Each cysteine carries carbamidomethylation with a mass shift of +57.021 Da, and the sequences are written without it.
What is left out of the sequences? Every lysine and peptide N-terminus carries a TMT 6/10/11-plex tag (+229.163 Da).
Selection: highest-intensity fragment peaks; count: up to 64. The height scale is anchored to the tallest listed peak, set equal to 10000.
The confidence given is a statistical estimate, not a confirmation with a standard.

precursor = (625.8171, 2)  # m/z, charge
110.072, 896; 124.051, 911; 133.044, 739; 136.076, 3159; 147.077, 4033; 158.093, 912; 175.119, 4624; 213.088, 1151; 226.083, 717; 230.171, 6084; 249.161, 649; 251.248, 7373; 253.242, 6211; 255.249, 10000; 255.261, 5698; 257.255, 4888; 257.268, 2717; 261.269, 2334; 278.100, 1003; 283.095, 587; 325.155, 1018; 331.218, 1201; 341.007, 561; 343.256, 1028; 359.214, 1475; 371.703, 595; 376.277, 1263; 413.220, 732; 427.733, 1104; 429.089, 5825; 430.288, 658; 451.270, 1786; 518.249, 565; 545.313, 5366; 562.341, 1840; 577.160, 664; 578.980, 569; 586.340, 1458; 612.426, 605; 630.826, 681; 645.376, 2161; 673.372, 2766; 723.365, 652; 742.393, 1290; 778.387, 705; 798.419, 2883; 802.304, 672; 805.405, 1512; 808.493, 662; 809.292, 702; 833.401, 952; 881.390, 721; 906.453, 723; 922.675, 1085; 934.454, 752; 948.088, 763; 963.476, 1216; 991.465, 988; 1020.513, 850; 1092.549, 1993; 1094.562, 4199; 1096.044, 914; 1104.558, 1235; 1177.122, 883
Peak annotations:
147.077	y1 +Q
343.256	b1 +L
430.288	b2 +S
545.313	b3 +D
673.372	b4 +Q
833.401	b5 +C
934.454	b6 +T
991.465	b7 +G
1104.558	b8 +L
645.376	a4
805.405	a5
906.453	a6
963.476	a7
133.044	immonium C(cam)
230.171	whole tag
First choice: LSDQCTGLQ
Certainty: 0.85
Other contenders: something unlisted [0.15]
Mods: only the fixed ones
Mass error: +1.7 ppm
Cleavages seen: 8 of 8
Precursor neutral mass: 1249.620 Da
Peptide ends: one end was not made by the enzyme

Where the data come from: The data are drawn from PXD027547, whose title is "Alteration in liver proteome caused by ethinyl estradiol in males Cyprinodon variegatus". Material from Cyprinodon variegatus was analysed. Experimental condition: run type: fraction series; material: liver; sex: male; TMT mix: 5 ethinyl estradiol 100 ng/L pools and 5 solvent control (DMSO) pools; time: 7 days exposure. The digesting enzyme was trypsin. Instrument used: LTQ Orbitrap Elite.